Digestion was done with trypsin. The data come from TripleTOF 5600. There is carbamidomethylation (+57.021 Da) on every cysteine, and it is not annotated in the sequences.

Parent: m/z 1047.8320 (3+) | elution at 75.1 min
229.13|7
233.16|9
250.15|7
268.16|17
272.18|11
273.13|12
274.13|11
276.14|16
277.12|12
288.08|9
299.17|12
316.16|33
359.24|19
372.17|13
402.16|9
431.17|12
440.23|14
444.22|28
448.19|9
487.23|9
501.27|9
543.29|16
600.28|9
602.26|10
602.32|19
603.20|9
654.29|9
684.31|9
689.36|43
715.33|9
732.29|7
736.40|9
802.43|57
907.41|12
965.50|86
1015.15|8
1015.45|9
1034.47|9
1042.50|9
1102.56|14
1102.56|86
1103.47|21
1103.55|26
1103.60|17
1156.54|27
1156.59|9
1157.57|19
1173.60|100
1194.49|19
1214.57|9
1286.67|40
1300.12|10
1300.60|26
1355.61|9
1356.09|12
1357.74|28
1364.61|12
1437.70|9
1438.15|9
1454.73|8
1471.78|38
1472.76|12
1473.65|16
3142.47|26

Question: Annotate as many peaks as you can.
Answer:
359.24: y3
602.32: y5
689.36: y6
802.43: y7
965.50: y8
1102.56: y9
1173.60: y10
1286.67: y11
1357.74: y12
1471.78: y13
1156.54: y20^2
1300.12: y23^2
268.16: b3
543.29: b5
715.33: b7
1034.47: b10
1194.49: b11
1156.59: y10-17
1454.73: y13-17
1355.61: y24-17^2
250.15: b3-18
277.12: int. FE
299.17: int. NAI
402.16: int. ESNA

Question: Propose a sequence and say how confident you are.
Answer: VPAFQGDDGFCLFESNAIAHYLSNEALR
Conf.: confident

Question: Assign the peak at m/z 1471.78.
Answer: The ion y13 accounts for m/z 1471.78: the last 13 residues (NAIAHYLSNEALR), charge 1+.

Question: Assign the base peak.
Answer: Peak m/z 1173.60 -> y10: the last 10 residues (AHYLSNEALR), charge 1+.